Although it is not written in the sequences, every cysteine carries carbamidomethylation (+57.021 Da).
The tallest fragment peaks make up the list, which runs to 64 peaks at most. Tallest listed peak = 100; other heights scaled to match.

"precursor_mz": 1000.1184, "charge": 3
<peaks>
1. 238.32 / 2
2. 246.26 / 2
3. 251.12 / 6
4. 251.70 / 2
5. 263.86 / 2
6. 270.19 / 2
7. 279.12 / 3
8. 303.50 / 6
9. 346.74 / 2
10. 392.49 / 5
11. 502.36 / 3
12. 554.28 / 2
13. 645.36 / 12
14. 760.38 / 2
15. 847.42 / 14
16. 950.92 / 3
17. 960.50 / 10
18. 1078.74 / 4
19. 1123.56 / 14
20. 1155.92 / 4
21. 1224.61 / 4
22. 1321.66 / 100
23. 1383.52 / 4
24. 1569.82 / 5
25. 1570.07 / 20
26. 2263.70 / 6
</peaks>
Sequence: FMGQMTTDNNCTYLPTYLSDEEVIR
Confidence: probable
Modified residues: only the fixed ones | Elemental formula: C128H196N32O45S3 | Calculated monoisotopic mass: 2997.3194 Da | Precursor error: +4.6 ppm | Intensity explained: 70% | Bonds covered: 8 of 24 | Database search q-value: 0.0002 | Neutral mass: 2997.333 Da | Order not fixed by the main ion series: F1-M2, G3-L14, E21-R25
Matched peaks: 251.12 = a2; 279.12 = b2; 645.36 = y5; 760.38 = y6; 847.42 = y7; 960.50 = y8; 1123.56 = y9; 1224.61 = y10; 1321.66 = y11; 1383.52 = b12-H2O

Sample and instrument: In terms of species, the sample is from Schistosoma mansoni. Sample details: material: esophageal fragment; time: adult, 45 days after mouse infection. Protein cleavage by trypsin.